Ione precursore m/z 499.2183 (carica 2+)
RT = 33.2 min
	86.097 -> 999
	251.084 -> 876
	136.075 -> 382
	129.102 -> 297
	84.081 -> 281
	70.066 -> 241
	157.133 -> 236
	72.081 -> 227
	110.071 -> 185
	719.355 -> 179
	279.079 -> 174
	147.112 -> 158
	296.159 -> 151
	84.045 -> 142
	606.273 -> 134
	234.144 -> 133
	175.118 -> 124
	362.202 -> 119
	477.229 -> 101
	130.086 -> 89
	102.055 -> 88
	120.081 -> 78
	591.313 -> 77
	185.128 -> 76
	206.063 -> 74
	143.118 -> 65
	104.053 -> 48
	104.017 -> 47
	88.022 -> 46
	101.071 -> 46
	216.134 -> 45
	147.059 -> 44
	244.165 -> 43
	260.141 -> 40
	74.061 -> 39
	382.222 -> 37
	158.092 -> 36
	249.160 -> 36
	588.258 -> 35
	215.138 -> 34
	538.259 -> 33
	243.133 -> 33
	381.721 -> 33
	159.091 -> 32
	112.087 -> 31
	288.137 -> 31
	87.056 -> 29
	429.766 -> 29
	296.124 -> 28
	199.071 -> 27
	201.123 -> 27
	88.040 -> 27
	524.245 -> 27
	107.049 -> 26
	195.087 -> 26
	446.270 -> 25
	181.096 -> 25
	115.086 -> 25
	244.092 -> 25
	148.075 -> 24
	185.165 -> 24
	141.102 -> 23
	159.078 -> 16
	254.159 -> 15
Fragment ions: 175.12: y1 +R; 606.27: y4 +QEC[Propionamide]; 719.36: y5 +L; 279.08: b2 +M[Oxidation]M; 158.09: y1-NH3; 588.26: y4-H2O; 251.08: a2; 84.05: immonium E-H2O; 86.10: immonium L/I; 101.07: immonium Q; 102.06: immonium E; 104.05: immonium M; 112.09: immonium R-NH3
Best hit: M[Oxidation]MLQEC[Propionamide]R
Confidence in the match: possible, 55%
Not ruled out: MM[Oxidation]LQEC[Propionamide]R (unlikely, 25%)
Too few site-determining ions to place the modification firmly.
Precursor neutral mass: 996.422 Da

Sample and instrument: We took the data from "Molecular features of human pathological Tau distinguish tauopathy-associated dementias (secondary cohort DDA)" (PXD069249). The origin of the sample is Homo sapiens. Sample details: material: brain tissue, Brodmann area 39; extract: sarkosyl-insoluble fraction; clinical group: corticobasal degeneration. The sample was digested using trypsin. MS/MS on Q Exactive HF, fragmentation by HCD.